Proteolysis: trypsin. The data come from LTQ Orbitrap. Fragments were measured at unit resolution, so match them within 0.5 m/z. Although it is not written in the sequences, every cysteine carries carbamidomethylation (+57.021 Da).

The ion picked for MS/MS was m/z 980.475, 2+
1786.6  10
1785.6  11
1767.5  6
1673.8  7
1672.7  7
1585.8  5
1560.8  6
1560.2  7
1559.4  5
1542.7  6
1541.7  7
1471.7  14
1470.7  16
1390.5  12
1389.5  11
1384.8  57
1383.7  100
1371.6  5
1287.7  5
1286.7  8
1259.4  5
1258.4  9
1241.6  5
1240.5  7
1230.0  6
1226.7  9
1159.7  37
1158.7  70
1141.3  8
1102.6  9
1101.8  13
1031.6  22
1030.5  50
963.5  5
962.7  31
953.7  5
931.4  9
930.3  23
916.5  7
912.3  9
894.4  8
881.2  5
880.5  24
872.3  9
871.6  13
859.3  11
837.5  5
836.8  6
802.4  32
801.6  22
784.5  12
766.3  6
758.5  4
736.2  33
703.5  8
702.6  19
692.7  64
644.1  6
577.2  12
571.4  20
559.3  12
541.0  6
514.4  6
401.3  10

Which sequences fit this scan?
  AESSDSPGAGAGGDVMGLLLR | 99%

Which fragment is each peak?
401.3  y3+
514.4  y4+
571.4  y5+
702.6  y6+
801.6  y7+
916.5  y8+
1030.5  y10+
1101.8  y11+
1158.7  y12+
1286.7  y14+
644.1  y14++
1383.7  y15+
692.7  y15++
1470.7  y16+
736.2  y16++
1585.8  y17+
880.5  y19++
577.2  b6+
802.4  b9+
859.3  b10+
930.3  b11+
1258.4  b15+
1389.5  b16+
1785.6  b20+
871.6  y19-H2O++
559.3  b6-H2O+
912.3  b11-H2O+
1141.3  b14-H2O+
1240.5  b15-H2O+
1371.6  b16-H2O+
1541.7  b18-H2O+
703.5  y6+ iso1
931.4  b11+ iso1
1031.6  y10+ iso1
1102.6  y11+ iso1
1159.7  y12+ iso1
1241.6  b15-H2O+ iso1
1259.4  b15+ iso1
1287.7  y14+ iso1
1384.8  y15+ iso1
1390.5  b16+ iso1
1471.7  y16+ iso1
1542.7  b18-H2O+ iso1
1786.6  b20+ iso1